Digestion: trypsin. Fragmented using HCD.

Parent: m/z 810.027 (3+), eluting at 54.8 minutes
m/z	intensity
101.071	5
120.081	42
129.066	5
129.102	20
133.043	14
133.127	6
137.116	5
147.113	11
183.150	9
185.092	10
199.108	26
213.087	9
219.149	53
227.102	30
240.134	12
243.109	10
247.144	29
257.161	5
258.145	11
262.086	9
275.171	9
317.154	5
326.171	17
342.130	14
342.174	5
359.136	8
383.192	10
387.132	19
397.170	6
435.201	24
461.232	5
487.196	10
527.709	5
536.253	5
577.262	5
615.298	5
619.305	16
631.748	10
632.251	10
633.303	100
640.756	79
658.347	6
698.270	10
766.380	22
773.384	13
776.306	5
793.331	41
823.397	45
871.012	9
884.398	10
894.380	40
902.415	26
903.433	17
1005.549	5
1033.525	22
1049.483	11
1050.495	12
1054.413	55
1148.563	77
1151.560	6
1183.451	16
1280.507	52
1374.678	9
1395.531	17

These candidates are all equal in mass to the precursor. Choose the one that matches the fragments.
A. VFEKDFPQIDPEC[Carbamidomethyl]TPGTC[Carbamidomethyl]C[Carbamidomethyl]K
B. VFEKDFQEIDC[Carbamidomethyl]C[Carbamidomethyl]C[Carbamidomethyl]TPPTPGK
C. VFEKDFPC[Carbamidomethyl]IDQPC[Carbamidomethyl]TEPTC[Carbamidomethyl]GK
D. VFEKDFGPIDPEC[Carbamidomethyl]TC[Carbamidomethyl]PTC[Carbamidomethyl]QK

VFEKDFGPIDPEC[Carbamidomethyl]TC[Carbamidomethyl]PTC[Carbamidomethyl]QK, labeled D. The matched b and y ions number 5 for A, 4 for B, 4 for C and 22 for D.

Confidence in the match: 0.99
Peak identities: 633.303: y5, 640.756: y10++, 1148.563: b10, 1054.413: y8, 219.149: a2, 1280.507: y10, 823.397: b7, 120.081: immonium F, 793.331: y6, 894.380: y7, 227.102: PE internal, 247.144: b2, 199.108: PT internal, 435.201: y3, 766.380: b6, 1033.525: b9, 129.102: y1-H2O, 387.132: PEC[Carbamidomethyl] internal, 1395.531: y11, 903.433: b8-NH3, 326.171: PID internal, 1183.451: y9, 619.305: b5, 342.130: DPE internal, 133.043: immonium C(cam), 258.145: y2-NH3, 147.113: y1, 487.196: PTC[Carbamidomethyl]Q internal, 632.251: y10-NH3++, 383.192: GPID internal, 185.092: DP-CO internal, 631.748: y10-H2O++, 698.270: y11++, 213.087: DP internal, 275.171: y2, 262.086: C[Carbamidomethyl]T internal, 359.136: TC[Carbamidomethyl]P internal, 397.170: y6++, 615.298: y5-H2O, 317.154: y5++, 101.071: immonium Q, 527.709: y8++, 776.306: y6-NH3, 536.253: y4, 257.161: y2-H2O